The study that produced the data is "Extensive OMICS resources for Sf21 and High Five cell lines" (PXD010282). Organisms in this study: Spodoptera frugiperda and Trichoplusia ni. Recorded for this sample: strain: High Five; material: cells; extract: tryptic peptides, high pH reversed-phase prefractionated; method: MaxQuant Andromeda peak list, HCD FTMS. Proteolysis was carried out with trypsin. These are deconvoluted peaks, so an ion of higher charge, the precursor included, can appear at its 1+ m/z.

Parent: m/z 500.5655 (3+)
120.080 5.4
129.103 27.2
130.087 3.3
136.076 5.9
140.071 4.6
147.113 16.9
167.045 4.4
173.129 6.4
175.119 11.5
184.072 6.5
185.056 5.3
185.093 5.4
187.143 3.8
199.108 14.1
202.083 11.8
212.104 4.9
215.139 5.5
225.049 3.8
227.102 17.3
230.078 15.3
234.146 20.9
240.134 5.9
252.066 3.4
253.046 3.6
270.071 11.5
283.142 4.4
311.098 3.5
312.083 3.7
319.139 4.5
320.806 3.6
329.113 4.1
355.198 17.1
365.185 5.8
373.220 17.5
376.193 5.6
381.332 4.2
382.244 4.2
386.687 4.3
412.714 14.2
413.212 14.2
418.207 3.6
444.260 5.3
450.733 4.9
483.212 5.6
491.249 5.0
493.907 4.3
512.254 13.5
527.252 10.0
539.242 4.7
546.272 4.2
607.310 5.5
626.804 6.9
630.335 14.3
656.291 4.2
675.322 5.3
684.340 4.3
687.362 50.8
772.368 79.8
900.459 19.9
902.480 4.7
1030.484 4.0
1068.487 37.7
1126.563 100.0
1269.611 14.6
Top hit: NDGSPEKPYFMSK
Confidence in the match: 99%
Other contenders: none
Chemical formula: C66H98N16O22S
Monoisotopic mass: 1498.6762 Da
Precursor error: -1.0 ppm
Bond coverage: 10 of 12
Measured neutral mass: 1498.675 Da
Residues whose order the peaks leave open: N1-D2, P5-E6
Assignments:
120.080 5.4 [Imm-F]
129.103 27.2 [y(1)-H2O]
130.087 3.3 [y(1)-NH3]
136.076 5.9 [Imm-Y]
140.071 4.6 [?]
147.113 16.9 [y(1)]
167.045 4.4 [?]
173.129 6.4 [?]
175.119 11.5 [?]
184.072 6.5 [?]
185.056 5.3 [?]
185.093 5.4 [internal-SP]
187.143 3.8 [?]
199.108 14.1 [internal-PE-CO]
202.083 11.8 [a(2)]
212.104 4.9 [?]
215.139 5.5 [?]
225.049 3.8 [?]
227.102 17.3 [internal-PE]
230.078 15.3 [b(2)]
234.146 20.9 [y(2)]
240.134 5.9 [?]
252.066 3.4 [?]
253.046 3.6 [?]
270.071 11.5 [b(3)-NH3]
283.142 4.4 [?]
311.098 3.5 [?]
312.083 3.7 [?]
319.139 4.5 [?]
320.806 3.6 [?]
329.113 4.1 [?]
355.198 17.1 [internal-PEK]
365.185 5.8 [y(3)]
373.220 17.5 [?]
376.193 5.6 [?]
381.332 4.2 [?]
382.244 4.2 [?]
386.687 4.3 [y(6)++]
412.714 14.2 [?]
413.212 14.2 [?]
418.207 3.6 [?]
444.260 5.3 [?]
450.733 4.9 [y(7)++]
483.212 5.6 [?]
491.249 5.0 [?]
493.907 4.3 [?]
512.254 13.5 [y(4)]
527.252 10.0 [?]
539.242 4.7 [?]
546.272 4.2 [?]
607.310 5.5 [y(10)++]
626.804 6.9 [y(11)-H2O++]
630.335 14.3 [?]
656.291 4.2 [?]
675.322 5.3 [y(5)]
684.340 4.3 [?]
687.362 50.8 [?]
772.368 79.8 [y(6)]
900.459 19.9 [y(7)]
902.480 4.7 [?]
1030.484 4.0 [?]
1068.487 37.7 [?]
1126.563 100.0 [y(9)]
1269.611 14.6 [?]